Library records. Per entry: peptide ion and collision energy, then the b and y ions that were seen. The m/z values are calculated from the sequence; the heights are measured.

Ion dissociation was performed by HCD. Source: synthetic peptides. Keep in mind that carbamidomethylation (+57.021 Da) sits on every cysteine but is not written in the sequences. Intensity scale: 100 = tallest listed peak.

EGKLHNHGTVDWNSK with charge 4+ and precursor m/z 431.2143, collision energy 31
(147.1128 : 29) (y1); (174.5975 : 2) (y3 2+);
(187.0713 : 3) (b2); (234.1448 : 76) (y2);
(267.6372 : 4) (y4 2+); (315.1663 : 2) (b3);
(325.1506 : 4) (y5 2+); (348.1878 : 97) (y3);
(374.6848 : 2) (y6 2+); (408.7092 : 4) (b7 2+);
(425.2087 : 2) (y7 2+); (437.2199 : 15) (b8 2+);
(469.8970 : 2) (y12 3+); (487.7438 : 26) (b9 2+);
(534.2671 : 88) (y4); (537.2780 : 8) (b10 2+);
(565.3093 : 4) (b5); (594.7914 : 25) (b11 2+);
(647.7998 : 2) (y11 2+); (649.2940 : 100) (y5);
(748.3624 : 11) (y6); (849.4101 : 2) (y7);
(873.4326 : 2) (b8); (906.4316 : 2) (y8)

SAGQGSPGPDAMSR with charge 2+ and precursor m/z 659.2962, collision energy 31
(159.0764 : 11) (b2); (175.1190 : 2) (y1);
(216.0979 : 3) (b3); (262.1510 : 4) (y2);
(344.1565 : 4) (b4); (367.1685 : 2) (y7 2+);
(393.1915 : 3) (y3); (401.1779 : 2) (b5);
(415.6949 : 13) (y8 2+); (459.2109 : 2) (y9 2+);
(464.2286 : 11) (y4); (488.2100 : 2) (b6);
(551.7509 : 1) (y11 2+); (579.2555 : 1) (y5);
(580.2617 : 1) (y12 2+); (676.3083 : 7) (y6);
(733.3298 : 9) (y7); (830.3825 : 100) (y8);
(917.4146 : 12) (y9); (974.4360 : 38) (y10);
(1159.5160 : 3) (y12)

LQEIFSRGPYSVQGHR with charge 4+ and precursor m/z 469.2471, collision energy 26
(175.1190 : 11) (y1); (185.1033 : 3) (y3 2+);
(242.1499 : 39) (b2); (249.1326 : 11) (y4 2+);
(298.6668 : 9) (y5 2+); (312.1779 : 2) (y2);
(342.1828 : 9) (y6 2+); (369.1993 : 59) (y3);
(371.1925 : 14) (b3); (464.2373 : 15) (y12 3+);
(484.2766 : 3) (b4); (497.2579 : 81) (y4);
(501.9320 : 15) (y13 3+); (544.9462 : 14) (y14 3+);
(578.8021 : 6) (y10 2+); (587.6324 : 7) (y15 3+);
(596.3263 : 16) (y5); (622.3182 : 40) (y11 2+);
(639.8275 : 5) (b11 2+); (683.3583 : 17) (y6);
(695.8524 : 100) (y12 2+); (752.3944 : 20) (y13 2+);
(753.3910 : 7) (b13 2+); (816.9157 : 2) (y14 2+);
(846.4217 : 2) (y7); (931.4996 : 2) (b8)

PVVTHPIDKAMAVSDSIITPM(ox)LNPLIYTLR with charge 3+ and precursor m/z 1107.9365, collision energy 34
(175.1190 : 43) (y1); (197.1284 : 62) (b2);
(296.1969 : 20) (b3); (397.2445 : 29) (b4);
(534.3035 : 68) (b5); (552.3140 : 31) (y4);
(630.8421 : 15) (b12 2+); (673.8787 : 50) (y11 2+);
(680.3763 : 40) (b13 2+); (724.4025 : 17) (y12 2+);
(781.4058 : 17) (b15 2+); (824.9218 : 24) (b16 2+);
(859.4672 : 42) (b8); (875.5349 : 100) (y7);
(989.5778 : 49) (y8); (1260.6769 : 26) (b12);
(1346.7501 : 88) (y11); (1447.7977 : 37) (y12);
(1560.8818 : 18) (y13); (1561.8043 : 19) (b15)

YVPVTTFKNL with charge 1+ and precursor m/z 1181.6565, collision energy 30
(246.1448 : 7) (y2); (263.1390 : 15) (b2);
(360.1918 : 15) (b3); (374.2398 : 37) (y3);
(459.2602 : 7) (b4); (521.3082 : 24) (y4);
(560.3079 : 7) (b5); (622.3559 : 22) (y5);
(661.3555 : 7) (b6); (723.4036 : 23) (y6);
(919.5247 : 100) (y8); (936.5189 : 7) (b8);
(1050.5619 : 14) (b9)